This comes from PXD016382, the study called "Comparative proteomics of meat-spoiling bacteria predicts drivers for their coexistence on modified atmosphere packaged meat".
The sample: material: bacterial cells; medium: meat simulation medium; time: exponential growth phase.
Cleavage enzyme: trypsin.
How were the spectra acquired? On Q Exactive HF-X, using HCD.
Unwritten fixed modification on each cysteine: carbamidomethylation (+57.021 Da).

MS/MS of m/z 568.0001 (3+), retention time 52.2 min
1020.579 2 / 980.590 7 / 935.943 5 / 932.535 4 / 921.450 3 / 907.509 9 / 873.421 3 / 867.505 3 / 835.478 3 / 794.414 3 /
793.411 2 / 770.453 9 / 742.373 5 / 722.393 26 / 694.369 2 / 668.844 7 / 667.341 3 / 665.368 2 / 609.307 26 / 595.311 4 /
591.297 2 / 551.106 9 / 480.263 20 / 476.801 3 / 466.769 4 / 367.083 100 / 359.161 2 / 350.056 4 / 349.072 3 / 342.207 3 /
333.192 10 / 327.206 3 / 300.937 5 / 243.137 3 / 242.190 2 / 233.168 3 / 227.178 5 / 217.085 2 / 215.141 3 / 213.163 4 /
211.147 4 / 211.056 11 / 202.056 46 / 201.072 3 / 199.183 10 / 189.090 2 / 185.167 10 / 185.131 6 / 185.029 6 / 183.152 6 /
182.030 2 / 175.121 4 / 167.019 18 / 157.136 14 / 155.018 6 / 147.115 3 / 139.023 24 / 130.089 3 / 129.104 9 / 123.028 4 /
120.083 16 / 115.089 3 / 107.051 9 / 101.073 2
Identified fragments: 175.121 y(1), 333.192 y(3), 480.263 y(4), 609.307 y(5), 722.393 y(6), 835.478 y(7), 932.535 y(8), 466.769 y(8)++, 242.190 b(2), 770.453 b(8), 867.505 b(9), 980.590 b(10), 591.297 y(5)-H2O, 327.206 internal AVVG, 359.161 internal VGSD, 120.083 F immonium
Call: IKAVVGSDPLLEFGTR 0.99
PTMs: none | Chemical formula: C77H128N20O23 | Intensity explained: 26% | Organism: Carnobacterium divergens | Measured neutral mass: 1700.978 Da | Order taken from the database: I1-K2, A3-D8, G14-T15